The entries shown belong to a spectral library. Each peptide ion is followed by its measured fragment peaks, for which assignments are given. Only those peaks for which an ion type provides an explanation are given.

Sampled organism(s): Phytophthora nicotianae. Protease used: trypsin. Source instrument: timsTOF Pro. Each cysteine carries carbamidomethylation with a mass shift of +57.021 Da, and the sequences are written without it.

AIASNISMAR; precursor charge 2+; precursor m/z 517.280
256.1680 153 [b3] / 377.1990 165 [y3] / 457.2400 176 [b5] / 464.2300 1989 [y4] / 570.3210 191 [b6] / 577.3170 1489 [y5] / 674.3310 182 [y6-NH3] / 691.3610 1620 [y6] / 778.3910 4414 [y7] / 831.4190 1091 [y8-H2O] /
832.4110 424 [y8-NH3] / 849.4260 10000 [y8] / 944.4800 221 [y9-H2O] / 962.5040 193 [y9]
Confidence in the match: 0.99

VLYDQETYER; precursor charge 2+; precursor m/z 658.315
491.2480 412 [b4] / 568.2740 1409 [y4] / 697.3160 2056 [y5] / 748.3560 403 [b6] / 825.3770 2856 [y6] / 923.3720 599 [y7-NH3] / 940.4090 4985 [y7] / 1103.4690 10000 [y8] / 1216.5540 567 [y9]
Confidence in the match: 0.99

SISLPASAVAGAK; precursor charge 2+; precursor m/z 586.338
270.1440 475 [b3-H2O] / 288.1580 380 [b3] / 346.2100 151 [y4] / 383.2290 519 [b4-H2O] / 426.2350 157 [internal-PASAV] / 497.2740 124 [internal-PASAVA] / 603.3480 416 [y7] / 638.3530 121 [b7-H2O] / 674.3860 690 [y8] / 771.4390 10000 [y9] /
884.5210 804 [y10] / 936.5120 248 [b11-H2O] / 971.5570 3848 [y11]
Confidence in the match: 0.99

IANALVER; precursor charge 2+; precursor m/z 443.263
304.1670 110 [y2] / 403.2320 873 [y3] / 516.3180 1937 [y4] / 587.3540 2563 [y5] / 684.3680 1683 [y6-NH3] / 701.3990 10000 [y6] / 755.4040 923 [y7-NH3] / 772.4340 8564 [y7]
Confidence in the match: 0.99

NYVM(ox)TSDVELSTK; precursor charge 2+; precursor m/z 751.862
278.1180 692 [b2] / 377.1830 2174 [b3] / 448.2790 424 [y4] / 511.2250 221 [internal-YVM(ox)T] / 524.2200 1198 [b4] / 577.3230 994 [y5] / 676.3920 524 [y6] / 686.3260 252 [y12-NH3 2+] / 719.8590 1012 [precursor-CH4SO 2+] / 742.8550 2106 [precursor-H2O 2+] /
743.3450 652 [precursor-NH3 2+] / 791.4210 1289 [y7] / 878.4470 4322 [y8] / 961.4810 560 [y9-H2O] / 979.4990 4835 [y9] / 1062.5310 1442 [y10-CH4SO] / 1108.5250 1167 [y10-H2O] / 1126.5350 8992 [y10] / 1161.6080 1199 [y11-CH4SO] / 1225.6071 10000 [y11] /
1388.6689 1232 [y12]
Confidence in the match: 0.99